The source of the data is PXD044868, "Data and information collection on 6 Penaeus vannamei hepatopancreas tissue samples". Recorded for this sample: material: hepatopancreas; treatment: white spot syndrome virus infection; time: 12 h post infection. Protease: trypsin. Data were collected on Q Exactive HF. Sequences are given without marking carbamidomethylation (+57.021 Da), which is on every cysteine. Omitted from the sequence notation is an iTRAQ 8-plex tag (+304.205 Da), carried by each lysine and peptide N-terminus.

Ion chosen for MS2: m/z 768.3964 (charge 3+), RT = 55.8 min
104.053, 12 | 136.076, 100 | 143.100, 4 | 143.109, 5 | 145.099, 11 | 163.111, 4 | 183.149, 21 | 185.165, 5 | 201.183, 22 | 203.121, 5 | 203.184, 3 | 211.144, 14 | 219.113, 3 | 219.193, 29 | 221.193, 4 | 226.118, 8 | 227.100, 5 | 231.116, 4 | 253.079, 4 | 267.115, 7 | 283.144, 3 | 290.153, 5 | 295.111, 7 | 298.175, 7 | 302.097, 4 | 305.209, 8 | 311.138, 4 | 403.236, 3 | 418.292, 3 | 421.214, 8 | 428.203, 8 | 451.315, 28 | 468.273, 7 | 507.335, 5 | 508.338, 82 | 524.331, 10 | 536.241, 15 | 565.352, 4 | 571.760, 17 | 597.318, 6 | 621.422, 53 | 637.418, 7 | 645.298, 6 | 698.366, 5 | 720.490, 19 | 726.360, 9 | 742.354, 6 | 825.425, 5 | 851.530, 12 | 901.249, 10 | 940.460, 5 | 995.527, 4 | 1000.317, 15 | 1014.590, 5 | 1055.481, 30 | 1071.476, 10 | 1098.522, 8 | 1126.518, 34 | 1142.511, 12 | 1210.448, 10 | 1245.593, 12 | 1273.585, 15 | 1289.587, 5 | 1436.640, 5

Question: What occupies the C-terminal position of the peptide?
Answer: The residue is lysine (K).

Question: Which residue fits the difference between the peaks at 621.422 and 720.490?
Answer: The separation is 99.068, consistent with valine (V) at residue mass 99.068.

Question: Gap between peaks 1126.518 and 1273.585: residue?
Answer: Difference 147.067, in line with phenylalanine (F) (residue mass 147.068).

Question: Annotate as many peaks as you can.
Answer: 451.32 y_1 | 508.34 y_2 | 621.42 y_3 | 720.49 y_4 | 468.27 b_1 | 597.32 b_2 | 726.36 b_3 | 825.43 b_4 | 940.46 b_5 | 1055.48 b_6 | 1126.52 b_7 | 1273.59 b_8 | 1436.64 b_9 | 698.37 a_3 | 1098.52 a_7 | 1245.59 a_8 | 219.11 internal AF | 283.14 internal FY-28 | 302.10 internal DDA | 311.14 internal FY | 104.05 imm M | 136.08 imm Y | 305.21 intact tag

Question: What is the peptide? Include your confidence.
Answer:
  YEEVDDAFYM[+15.9949]VIGK (confident, 99%)